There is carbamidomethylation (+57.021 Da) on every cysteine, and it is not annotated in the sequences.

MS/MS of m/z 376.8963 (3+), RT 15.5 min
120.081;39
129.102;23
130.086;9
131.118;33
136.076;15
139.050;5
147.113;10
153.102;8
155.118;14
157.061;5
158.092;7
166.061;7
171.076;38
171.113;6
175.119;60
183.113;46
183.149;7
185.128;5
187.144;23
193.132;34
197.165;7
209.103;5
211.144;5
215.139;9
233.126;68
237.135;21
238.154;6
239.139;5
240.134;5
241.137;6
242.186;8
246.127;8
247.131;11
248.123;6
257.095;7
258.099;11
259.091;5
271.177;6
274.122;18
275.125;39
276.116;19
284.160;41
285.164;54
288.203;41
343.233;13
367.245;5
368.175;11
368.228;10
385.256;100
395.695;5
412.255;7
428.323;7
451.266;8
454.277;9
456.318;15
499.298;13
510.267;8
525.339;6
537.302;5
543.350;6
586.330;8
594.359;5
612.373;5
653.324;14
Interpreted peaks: {"175.12": "y1 +R", "288.20": "y2 +L", "385.26": "y3 +P", "193.13": "y3++", "499.30": "y4 +N", "586.33": "y5 +S", "242.19": "b2 +KL", "343.23": "b3 +T", "456.32": "b4 +L", "543.35": "b5 +S", "158.09": "y1-NH3", "271.18": "y2-NH3", "367.25": "y3-H2O", "368.23": "y3-NH3", "525.34": "b5-H2O", "612.37": "b6-H2O", "428.32": "a4"}
Possible sequences: {"KLTLSSNPLR": "very strong"}
PTMs: none | Elemental formula: C49H89N15O15 | Intensity explained: 32% | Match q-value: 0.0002 | Taxon: Homo sapiens

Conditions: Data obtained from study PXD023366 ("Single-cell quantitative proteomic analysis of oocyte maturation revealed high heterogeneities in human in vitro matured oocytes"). The sample originates from Homo sapiens. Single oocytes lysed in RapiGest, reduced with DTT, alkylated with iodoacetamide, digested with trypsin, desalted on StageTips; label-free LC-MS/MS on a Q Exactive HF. Sample conditions: material: oocyte (single cell); time: metaphase II; treatment: in vitro maturation. Digestion enzyme: trypsin. Fragmentation: HCD; instrument: Q Exactive HF.